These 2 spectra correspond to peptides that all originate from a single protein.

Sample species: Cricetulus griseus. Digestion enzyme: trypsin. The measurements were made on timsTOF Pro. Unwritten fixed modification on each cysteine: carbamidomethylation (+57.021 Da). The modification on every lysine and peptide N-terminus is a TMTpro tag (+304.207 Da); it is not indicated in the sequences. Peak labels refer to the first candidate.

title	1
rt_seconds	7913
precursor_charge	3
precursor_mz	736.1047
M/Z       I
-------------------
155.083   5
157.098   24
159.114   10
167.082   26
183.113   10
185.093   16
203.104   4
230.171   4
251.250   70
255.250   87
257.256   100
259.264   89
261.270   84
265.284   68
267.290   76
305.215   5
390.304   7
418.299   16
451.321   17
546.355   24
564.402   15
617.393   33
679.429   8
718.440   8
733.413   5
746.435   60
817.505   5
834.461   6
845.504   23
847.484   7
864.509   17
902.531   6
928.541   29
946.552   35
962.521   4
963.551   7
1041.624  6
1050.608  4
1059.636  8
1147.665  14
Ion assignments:
y1 +K: 451.321
y2 +L: 564.402
y3 +D: 679.429
y5 +QG: 864.509
y7 +SV: 1050.608
y8 +P: 1147.665
b1 +L: 418.299
b2 +Q: 546.355
b3 +A: 617.393
b4 +E: 746.435
b5 +V: 845.504
b6 +T: 946.552
b7 +L: 1059.636
y4-H2O: 718.440
y5-NH3: 847.484
b6-H2O: 928.541
b7-H2O: 1041.624
a1: 390.304
a5: 817.505
cleaved tag: 305.215
Top hit: LQAEVTLPSVQGDLK - firm, 99%

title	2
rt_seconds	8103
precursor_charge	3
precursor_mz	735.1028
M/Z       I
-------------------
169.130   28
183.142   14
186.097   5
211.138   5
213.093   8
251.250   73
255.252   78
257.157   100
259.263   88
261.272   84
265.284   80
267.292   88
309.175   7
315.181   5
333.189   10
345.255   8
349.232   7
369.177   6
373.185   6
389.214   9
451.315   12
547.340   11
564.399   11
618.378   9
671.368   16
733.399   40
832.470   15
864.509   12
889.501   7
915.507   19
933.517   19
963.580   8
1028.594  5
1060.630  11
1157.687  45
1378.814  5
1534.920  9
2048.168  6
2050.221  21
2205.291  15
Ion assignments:
y1 +K: 451.315
y2 +L: 564.399
y5 +QGD: 864.509
y6 +V: 963.580
y7 +P: 1060.630
y8 +P: 1157.687
b2 +LE: 547.340
b3 +A: 618.378
b4 +D: 733.399
b5 +V: 832.470
b6 +T: 933.517
b6-H2O: 915.507
b7-H2O: 1028.594
Top hit: LEADVTLPPVQGDLK - firm, 99%

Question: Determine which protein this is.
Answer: Protein AHNAK2 isoform X2 (Ahnak2, A0A9J7FZR3).